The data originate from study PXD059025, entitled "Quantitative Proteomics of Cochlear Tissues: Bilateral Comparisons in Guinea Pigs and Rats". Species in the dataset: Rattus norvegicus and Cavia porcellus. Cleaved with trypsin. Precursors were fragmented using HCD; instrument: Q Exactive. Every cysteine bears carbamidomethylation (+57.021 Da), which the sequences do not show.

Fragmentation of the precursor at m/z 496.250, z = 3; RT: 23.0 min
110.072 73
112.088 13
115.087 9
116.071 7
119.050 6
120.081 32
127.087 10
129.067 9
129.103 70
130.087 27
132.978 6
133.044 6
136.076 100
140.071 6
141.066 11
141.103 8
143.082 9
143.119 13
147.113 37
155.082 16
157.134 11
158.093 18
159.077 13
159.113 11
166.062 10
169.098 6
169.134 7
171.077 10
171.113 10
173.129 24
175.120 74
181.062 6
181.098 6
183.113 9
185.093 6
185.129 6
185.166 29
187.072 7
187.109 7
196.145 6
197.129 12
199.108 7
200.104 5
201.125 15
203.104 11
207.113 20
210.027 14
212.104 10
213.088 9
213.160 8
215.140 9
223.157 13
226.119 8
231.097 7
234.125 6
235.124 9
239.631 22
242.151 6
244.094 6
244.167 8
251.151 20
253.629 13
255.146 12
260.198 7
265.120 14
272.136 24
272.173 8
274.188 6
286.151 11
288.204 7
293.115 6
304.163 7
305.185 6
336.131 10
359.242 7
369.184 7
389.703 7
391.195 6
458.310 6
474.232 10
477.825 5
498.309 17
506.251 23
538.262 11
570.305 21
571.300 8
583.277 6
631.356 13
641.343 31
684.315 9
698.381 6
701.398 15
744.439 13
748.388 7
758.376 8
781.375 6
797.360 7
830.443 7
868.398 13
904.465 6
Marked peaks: 175.12 y1; 304.16 y2; 538.26 y4; 797.36 y6; 868.40 y7; 272.14 b2; 369.18 b3; 506.25 b4; 253.63 b4^2; 158.09 y1-17; 286.15 y2-18; 583.28 b10-18^2; 110.07 imm H; 112.09 imm R-17; 133.04 imm C(cam); 136.08 imm Y
Ranking:
* RDPHLACVAYER (confident)
Elemental formula: C63H99N21O19S | Explained intensity: 30% | Order taken from the database: R1-D2, C7-V8, A9-Y10